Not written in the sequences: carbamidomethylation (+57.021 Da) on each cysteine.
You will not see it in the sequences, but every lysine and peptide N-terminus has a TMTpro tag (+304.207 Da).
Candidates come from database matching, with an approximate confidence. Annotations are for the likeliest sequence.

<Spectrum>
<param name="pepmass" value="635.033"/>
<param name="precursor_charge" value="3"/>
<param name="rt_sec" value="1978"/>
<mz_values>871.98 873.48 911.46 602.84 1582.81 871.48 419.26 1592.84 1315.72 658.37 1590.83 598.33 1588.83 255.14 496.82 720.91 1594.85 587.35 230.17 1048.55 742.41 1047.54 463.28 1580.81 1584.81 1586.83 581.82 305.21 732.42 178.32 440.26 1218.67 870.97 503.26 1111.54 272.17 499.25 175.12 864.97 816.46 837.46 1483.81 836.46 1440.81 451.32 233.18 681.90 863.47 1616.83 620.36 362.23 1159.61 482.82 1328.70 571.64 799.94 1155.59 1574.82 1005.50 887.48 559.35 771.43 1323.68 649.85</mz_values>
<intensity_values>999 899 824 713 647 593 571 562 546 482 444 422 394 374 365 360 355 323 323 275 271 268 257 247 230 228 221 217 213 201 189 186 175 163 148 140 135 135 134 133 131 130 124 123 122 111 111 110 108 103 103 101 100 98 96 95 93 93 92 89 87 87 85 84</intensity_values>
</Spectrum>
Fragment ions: 175.12 y1, 255.14 y2-NH3, 272.17 y2, 305.21 cleaved tag, 362.23 b1, 440.26 y4, 463.28 b2, 496.82 b4(2+), 598.33 y6, 681.90 b8(2+), 720.91 y11(2+), 732.42 b9(2+), 771.43 y12(2+), 816.46 b11(2+), 911.46 y9, 1440.81 y11
Ranking:
1. GTPKPSEGTPAPR (high)
PTMs: only the fixed ones | Molecular formula: C71[13C]14H141N19[15N]4O25 | Calculated mass: 1902.0820 Da | Intensity explained: 24% | Protein match: MICAL-like protein 1 (MICALL1, Q8N3F8) | Protein positions: 354-366 | Residues the ladder does not order: P3-K4, P5-E7, P10-A11

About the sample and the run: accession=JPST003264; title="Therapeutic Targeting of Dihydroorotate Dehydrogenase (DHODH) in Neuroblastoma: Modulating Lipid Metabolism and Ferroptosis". The biological source of the sample is Homo sapiens. Recorded for this sample: strain: SK-N-BE(2)C; material: cells; medium: DMEM with 10% fetal bovine serum; mixed conditions: Regorafenib vs DMSO vehicle, DHODH shRNA knockdown vs LacZ control; fraction: fraction 7. Enzymatic digestion was performed using trypsin. Precursors were fragmented using HCD; instrument: Orbitrap Fusion Lumos.